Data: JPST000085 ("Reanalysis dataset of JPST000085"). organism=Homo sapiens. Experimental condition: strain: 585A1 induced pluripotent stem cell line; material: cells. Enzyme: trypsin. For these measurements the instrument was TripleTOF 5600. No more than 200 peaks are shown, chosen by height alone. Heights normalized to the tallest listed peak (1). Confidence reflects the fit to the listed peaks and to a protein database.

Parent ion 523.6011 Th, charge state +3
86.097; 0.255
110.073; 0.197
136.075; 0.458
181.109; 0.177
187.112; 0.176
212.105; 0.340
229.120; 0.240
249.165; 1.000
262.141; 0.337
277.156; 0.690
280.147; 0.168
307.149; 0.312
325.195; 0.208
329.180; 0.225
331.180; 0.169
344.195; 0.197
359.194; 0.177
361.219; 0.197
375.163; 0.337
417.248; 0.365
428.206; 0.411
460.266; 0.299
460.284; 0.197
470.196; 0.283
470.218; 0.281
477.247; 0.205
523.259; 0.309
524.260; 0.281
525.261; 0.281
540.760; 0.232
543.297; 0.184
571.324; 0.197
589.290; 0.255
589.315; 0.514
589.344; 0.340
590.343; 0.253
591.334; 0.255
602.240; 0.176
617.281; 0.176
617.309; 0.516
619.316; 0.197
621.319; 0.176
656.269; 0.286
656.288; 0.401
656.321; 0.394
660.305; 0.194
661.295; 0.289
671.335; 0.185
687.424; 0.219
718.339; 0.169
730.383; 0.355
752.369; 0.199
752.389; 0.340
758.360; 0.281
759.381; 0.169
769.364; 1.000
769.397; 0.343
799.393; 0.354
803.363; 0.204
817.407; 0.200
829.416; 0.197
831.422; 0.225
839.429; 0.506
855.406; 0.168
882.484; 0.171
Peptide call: YPNIELSYEVVDK 99%
Elemental formula: C72H109N15O24; Theoretical neutral mass: 1567.7770 Da; Precursor error: +2.9 ppm; Explained intensity: 25%; Bonds covered: 8 of 12; Measured neutral mass: 1567.781 Da; Order taken from the database: Y1-N3, I4-E5, D12-K13
Fragment assignments: 86.10: L/I immonium, 136.08: Y immonium, 181.11: y3^2, 262.14: y2, 375.16: b3, 460.28: y4, 571.32: y5-H2O, 589.32: y5, 617.31: b5, 730.38: b6, 752.39: y6, 799.39: b7-H2O, 817.41: b7, 839.43: y7